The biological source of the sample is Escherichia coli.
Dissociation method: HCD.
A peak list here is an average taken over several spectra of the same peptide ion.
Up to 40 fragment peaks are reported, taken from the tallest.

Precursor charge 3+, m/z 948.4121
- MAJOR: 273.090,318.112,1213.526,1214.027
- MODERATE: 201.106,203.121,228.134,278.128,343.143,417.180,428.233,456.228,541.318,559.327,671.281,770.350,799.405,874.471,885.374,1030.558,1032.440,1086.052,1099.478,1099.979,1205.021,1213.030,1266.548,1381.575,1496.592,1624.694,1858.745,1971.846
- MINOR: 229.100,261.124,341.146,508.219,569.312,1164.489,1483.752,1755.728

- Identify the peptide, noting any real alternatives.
  DAMVPMGGLLCMKDDSFFDVYTECR - secure, 99%

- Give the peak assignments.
  y2 = 278.128 | y4 = 508.219 | y5 = 671.281 | y6 = 770.350 | y7 = 885.374 | y8 = 1032.440 | y10 = 1266.548 | y11 = 1381.575 | y12 = 1496.592 | y13 = 1624.694 | y14 = 1755.728 | y15 = 1858.745 | y19^2 = 1099.979 | y21^2 = 1214.027 | b3 = 318.112 | b4 = 417.180 | y21-H2O^2 = 1205.021 | internal PM-CO = 201.106 | internal GGL = 228.134 | internal PM = 229.100 | internal PMGG = 343.143 | internal PMGGL = 456.228 | internal PMGGLL = 569.312

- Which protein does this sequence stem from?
  Tryptophanase (tnaA, P0A853), residues 271 to 295.

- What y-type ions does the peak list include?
  y2, y4, y5, y6, y7, y8, y10, y11, y12, y13, y14, y15, y19 and y21.